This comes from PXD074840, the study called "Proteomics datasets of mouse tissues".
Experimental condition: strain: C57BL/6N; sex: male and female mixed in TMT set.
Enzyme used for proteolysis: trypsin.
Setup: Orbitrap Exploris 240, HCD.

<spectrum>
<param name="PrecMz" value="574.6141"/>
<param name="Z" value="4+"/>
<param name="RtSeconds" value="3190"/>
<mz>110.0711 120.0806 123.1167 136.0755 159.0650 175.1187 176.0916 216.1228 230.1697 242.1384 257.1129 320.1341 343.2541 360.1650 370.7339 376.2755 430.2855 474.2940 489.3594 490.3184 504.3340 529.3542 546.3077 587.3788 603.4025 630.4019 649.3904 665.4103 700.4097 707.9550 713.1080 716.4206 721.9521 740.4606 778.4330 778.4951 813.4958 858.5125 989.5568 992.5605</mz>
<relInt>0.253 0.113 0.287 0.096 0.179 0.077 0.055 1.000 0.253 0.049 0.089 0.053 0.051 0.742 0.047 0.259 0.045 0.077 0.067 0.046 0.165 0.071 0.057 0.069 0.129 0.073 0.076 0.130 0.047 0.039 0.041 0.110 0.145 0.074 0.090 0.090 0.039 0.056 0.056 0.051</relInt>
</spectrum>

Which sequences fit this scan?
(+229.16)-SLVTLDGGK(+229.16)LIHVQK(+229.16)
Confidence: confident, 99%

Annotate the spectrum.
y1 376.2755
imm H 110.0711
whole tag 230.1697
y2 504.3340
b10++ 721.9521
b9++ 665.4103
y3 603.4025
b11++ 778.4951
y4 740.4606
b4 630.4019
b3 529.3542
b6 858.5125
y4++ 370.7339
b2 430.2855

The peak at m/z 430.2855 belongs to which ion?
At m/z 430.2855 the ion is b2, which denotes the first 2 residues (SL), charge 1+.

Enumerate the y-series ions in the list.
y1, y2, y3 and y4.

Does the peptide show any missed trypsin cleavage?
Yes, 1: after K9.

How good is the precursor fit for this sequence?
Referenced to the computed m/z of 574.6146, the error is -0.9 ppm.